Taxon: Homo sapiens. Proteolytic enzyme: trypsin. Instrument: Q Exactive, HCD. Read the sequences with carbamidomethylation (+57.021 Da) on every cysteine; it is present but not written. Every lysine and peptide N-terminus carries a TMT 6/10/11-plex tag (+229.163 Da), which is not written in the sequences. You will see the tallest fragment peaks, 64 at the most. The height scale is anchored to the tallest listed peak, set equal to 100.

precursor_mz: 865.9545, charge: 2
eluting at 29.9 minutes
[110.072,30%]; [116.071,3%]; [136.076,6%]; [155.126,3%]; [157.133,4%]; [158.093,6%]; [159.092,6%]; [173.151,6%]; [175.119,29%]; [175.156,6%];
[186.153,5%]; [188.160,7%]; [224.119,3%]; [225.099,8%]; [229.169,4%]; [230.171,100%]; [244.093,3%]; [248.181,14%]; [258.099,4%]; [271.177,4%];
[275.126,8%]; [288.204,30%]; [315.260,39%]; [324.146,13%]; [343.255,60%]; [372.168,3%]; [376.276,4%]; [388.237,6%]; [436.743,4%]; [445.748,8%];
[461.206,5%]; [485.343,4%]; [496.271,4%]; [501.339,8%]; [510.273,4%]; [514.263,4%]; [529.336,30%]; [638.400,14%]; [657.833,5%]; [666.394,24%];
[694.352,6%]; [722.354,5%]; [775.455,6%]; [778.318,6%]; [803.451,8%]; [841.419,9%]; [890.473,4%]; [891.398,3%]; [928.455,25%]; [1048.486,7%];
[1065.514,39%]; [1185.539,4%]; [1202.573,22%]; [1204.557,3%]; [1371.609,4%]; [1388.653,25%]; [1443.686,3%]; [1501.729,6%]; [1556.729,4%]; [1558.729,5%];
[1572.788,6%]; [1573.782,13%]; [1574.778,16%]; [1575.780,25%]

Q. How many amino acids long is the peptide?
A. The peptide has 11 residues.

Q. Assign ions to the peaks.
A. 175.119 (y1 +R); 288.204 (y2 +L); 694.352 (y5 +YNE); 841.419 (y6 +F); 928.455 (y7 +S); 1065.514 (y8 +H); 1202.573 (y9 +H); 1388.653 (y10 +W); 343.255 (b1 +I); 529.336 (b2 +W); 666.394 (b3 +H); 803.451 (b4 +H); 445.748 (b5++ +S); 657.833 (b8++ +FYN); 722.354 (b9++ +E); 158.093 (y1-NH3); 271.177 (y2-NH3); 514.263 (y4-NH3); 1048.486 (y8-NH3); 1185.539 (y9-NH3); 436.743 (b5-H2O++); 510.273 (b6-H2O++); 315.260 (a1); 501.339 (a2); 638.400 (a3); 775.455 (a4); 225.099 (int HS); 244.093 (int NE); 275.126 (int HH); 324.146 (int WH); 372.168 (int HSF); 461.206 (int WHH); 110.072 (immonium H); 136.076 (immonium Y); 159.092 (immonium W); 230.171 (intact tag)

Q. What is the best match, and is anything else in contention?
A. IWHHSFYNELR
Estimated probability: 99%

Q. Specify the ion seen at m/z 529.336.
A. The m/z 529.336 peak is b2, meaning the first 2 residues (IW), charge 1+.

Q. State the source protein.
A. Actin, aortic smooth muscle (ACTA2, P62736), residues 87 to 97 (shared; other genes: 1).

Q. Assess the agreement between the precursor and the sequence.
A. Against the calculated m/z of 865.9519, the error is +3.1 ppm.

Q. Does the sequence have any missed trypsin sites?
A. Zero.